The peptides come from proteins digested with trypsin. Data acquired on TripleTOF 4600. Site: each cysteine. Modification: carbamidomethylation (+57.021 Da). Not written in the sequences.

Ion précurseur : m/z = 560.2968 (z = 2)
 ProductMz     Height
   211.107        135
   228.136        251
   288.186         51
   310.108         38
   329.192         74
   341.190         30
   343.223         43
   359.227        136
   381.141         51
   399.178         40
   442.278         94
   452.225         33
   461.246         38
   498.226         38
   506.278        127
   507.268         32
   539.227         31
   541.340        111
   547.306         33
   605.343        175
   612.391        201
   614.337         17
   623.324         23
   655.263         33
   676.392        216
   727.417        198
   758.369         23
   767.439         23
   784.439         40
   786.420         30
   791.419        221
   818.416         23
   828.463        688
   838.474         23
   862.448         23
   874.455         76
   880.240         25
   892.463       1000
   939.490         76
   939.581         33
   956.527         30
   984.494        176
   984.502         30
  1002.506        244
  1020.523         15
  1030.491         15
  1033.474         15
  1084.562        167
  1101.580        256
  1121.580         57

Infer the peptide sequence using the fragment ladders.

For the precursor at m/z 560.2968 in charge state 2+, the neutral mass is 1118.579 Da.

y series, C-terminal end first, starting from the mass of water plus a proton (19.018):
y ion 506.278: +487.260 = a stretch that the mass alone does not identify
y ion 605.343: +99.065 = V
y ion 676.392: +71.049 = A
y ion 791.419: +115.027 = D
y ion 892.463: +101.044 = T
y ion 1020.523: +128.060 = Q
Delta (MH+ - last y): 99.06 = V

That gives VQTDAV<487.260>; these steps do not settle the rest.

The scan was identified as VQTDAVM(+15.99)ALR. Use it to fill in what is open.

487.260: M(+15.99)ALR, 487.258 by calculation
The whole peptide comes to 1118.575 Da, against 1118.579 measured.

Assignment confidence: 99%
Annotated peaks:
211.107	b2-NH3+
228.136	b2+
442.278	y4-CH4SO+
498.226	b5-NH3+
506.278	y4+
605.343	y5+
612.391	y6-CH4SO+
676.392	y6+
727.417	y7-CH4SO+
791.419	y7+
828.463	y8-CH4SO+
874.455	y8-H2O+
892.463	y8+
956.527	y9-CH4SO+
1002.506	y9-H2O+
1020.523	y9+